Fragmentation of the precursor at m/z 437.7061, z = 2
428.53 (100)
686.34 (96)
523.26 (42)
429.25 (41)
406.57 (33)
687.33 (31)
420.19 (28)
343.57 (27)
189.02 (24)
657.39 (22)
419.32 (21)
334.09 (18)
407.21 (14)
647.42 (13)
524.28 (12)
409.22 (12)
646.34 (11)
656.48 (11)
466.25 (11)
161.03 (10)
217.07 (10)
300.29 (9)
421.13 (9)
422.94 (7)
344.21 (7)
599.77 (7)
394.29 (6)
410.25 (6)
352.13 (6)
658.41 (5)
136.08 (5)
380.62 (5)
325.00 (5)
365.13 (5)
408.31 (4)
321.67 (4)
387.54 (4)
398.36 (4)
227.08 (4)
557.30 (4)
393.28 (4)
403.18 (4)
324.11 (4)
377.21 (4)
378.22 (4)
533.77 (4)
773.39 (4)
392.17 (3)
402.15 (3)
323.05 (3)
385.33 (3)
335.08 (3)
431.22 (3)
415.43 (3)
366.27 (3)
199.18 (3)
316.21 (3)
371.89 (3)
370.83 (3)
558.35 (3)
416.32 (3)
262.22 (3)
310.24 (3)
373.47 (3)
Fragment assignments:
136.08,immonium Y
161.03,a2
189.02,b2
324.11,a3
334.09,b3-H2O
352.13,b3
409.22,y3 or b4
428.53,parent-H2O^2+
466.25,y4 or b5
523.26,y5
524.28,y5 iso1
686.34,y6
687.33,y6 iso1
773.39,y7
Rank 1: TSYGGFSR
Conf.: 99%
Molecular formula: C38H55N11O13
Theoretical neutral mass: 873.3981 Da
Explained intensity: 48%
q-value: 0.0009

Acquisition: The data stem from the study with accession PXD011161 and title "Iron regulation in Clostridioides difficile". The sample originates from Clostridioides difficile 050-P50-2011. Experimental condition: material: cells (cytoplasmic proteome); genotype: wild type; treatment: high iron; dose: 15 µM iron; time: exponential growth phase; medium: Clostridium difficile minimal medium (CDMM). Protease used: trypsin. MS/MS on LTQ Orbitrap Elite, fragmentation by CID. Fragment masses are of low resolution, good to about 0.5 m/z.